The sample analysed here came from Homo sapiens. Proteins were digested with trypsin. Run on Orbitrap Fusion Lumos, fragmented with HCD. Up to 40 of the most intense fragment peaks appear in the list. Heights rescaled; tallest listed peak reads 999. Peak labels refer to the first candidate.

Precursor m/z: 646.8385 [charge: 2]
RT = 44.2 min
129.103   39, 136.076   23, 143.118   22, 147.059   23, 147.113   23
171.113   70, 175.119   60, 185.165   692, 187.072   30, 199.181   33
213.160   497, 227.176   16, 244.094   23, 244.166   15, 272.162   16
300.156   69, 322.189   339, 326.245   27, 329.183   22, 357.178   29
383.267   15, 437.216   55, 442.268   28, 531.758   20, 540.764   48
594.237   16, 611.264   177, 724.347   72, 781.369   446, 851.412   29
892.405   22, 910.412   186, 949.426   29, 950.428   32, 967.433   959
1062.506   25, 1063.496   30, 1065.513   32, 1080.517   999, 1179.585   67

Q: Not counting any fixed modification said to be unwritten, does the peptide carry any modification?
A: Yes, list propionamide on C8.

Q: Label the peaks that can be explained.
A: 175.119 y1, 322.189 y2, 437.216 y3, 611.264 y4, 724.347 y5, 781.369 y6, 910.412 y7, 967.433 y8, 1080.517 y9, 540.764 y9(2+), 1179.585 y10, 213.160 b2, 326.245 b3, 383.267 b4, 594.237 y4-NH3, 892.405 y7-H2O, 949.426 y8-H2O, 1062.506 y9-H2O, 1063.496 y9-NH3, 531.758 y9-H2O(2+), 185.165 a2, 143.118 LG-CO internal, 171.113 LG internal, 187.072 GE internal, 244.094 GEG internal, 300.156 LGE internal, 357.178 LGEG internal, 950.428 y8-H2O M+1

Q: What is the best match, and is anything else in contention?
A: LVLGEGLC[+71.0371]DFR [90%]

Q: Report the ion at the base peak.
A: At m/z 1080.517: y9, corresponding to the last 9 residues (LGEGLCDFR), charge 1+.